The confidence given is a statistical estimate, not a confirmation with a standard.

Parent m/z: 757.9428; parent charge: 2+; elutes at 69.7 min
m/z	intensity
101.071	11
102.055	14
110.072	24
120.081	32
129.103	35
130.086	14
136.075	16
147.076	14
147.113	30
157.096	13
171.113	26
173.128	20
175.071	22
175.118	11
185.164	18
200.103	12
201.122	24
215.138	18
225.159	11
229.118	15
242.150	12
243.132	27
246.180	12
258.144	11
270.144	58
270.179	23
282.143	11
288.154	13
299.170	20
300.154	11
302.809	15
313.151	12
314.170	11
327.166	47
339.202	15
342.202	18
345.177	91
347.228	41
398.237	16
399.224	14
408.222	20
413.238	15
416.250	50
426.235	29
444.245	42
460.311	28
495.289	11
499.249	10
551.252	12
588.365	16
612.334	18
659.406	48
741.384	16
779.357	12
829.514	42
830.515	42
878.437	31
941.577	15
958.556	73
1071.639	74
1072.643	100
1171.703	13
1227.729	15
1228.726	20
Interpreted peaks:
101.071: imm Q
102.055: imm E
129.103: y1-H2O
130.086: y1-NH3
147.076: a2
147.113: y1
157.096: int GV
171.113: int LG
173.128: int SL-CO
175.071: b2
200.103: int AQ
201.122: int SL
215.138: int IT
242.150: int QI
243.132: int IE
246.180: y2
258.144: int SLG
270.144: b3-H2O
270.179: int LGV
282.143: int EAV-H2O
288.154: b3
299.170: int VAQ
300.154: int EAV
314.170: int IEA
327.166: b4-H2O
342.202: int VIE
345.177: b4
347.228: y3
399.224: int GVIE
413.238: int VIEA
416.250: a5
426.235: b5-H2O
444.245: b5
460.311: y4
588.365: y5
659.406: y6
829.514: y8
830.515: y8 M+1
958.556: y9
1071.639: y10
1227.729: y12
1228.726: y12 M+1
Call: SSLGVIEAVAQITVK - very high, 99%
Modified residues: none | Elemental formula: C67H119N17O22 | Monoisotopic mass: 1513.8716 Da | Mass error: -0.3 ppm | Share of listed intensity explained: 72% | Precursor neutral mass: 1513.871 Da | Termini: one end was not made by the enzyme

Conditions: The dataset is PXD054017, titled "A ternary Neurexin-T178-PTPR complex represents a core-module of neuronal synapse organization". Organisms in this study: Mus musculus and Rattus norvegicus. Sample conditions: genotype: T178B knockdown (shRNA); treatment: affinity purification with anti-PTPRS; method: Q Exactive HF-X, HCD top25. Protein digestion was performed with trypsin.